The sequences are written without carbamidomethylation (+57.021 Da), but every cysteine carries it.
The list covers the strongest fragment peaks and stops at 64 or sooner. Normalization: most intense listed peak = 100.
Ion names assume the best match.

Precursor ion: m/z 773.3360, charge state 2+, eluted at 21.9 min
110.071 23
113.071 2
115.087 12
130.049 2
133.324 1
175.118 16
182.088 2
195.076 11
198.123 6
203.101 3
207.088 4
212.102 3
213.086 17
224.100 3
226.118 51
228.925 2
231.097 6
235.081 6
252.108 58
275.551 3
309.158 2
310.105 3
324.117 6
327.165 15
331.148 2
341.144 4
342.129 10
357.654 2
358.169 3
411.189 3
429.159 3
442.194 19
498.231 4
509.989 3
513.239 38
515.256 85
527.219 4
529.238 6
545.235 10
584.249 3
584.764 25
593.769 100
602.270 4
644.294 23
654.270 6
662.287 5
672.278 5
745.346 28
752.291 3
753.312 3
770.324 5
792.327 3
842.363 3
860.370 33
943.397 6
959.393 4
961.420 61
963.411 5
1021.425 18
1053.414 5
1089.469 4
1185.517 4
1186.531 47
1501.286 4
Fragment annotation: {"175.118": "y1", "515.256": "y4", "644.294": "y5", "745.346": "y6", "860.370": "y7", "961.420": "y8", "1089.469": "y9", "1186.531": "y10", "593.769": "y10(2+)", "231.097": "b2", "498.231": "y4-NH3", "842.363": "y7-H2O", "584.764": "y10-H2O(2+)", "213.086": "b2-H2O", "342.129": "b3-H2O", "203.101": "a2", "198.123": "PQ-CO internal", "212.102": "PN internal", "226.118": "PQ internal", "327.165": "PQT internal", "341.144": "EPN internal", "442.194": "PQTD internal", "672.278": "PQTDTE internal"}
Assignment: ETEPQTDTEPNER, 99%
Modified residues: none
Elemental formula: C61H96N18O29
Matched intensity: 66%
Protein: Thioredoxin domain-containing protein 3 (NME8, Q8N427)
Residues: 239-251
Species: Homo sapiens
Measured neutral mass: 1544.657 Da

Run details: Taxon: Homo sapiens. Fragmentation by HCD.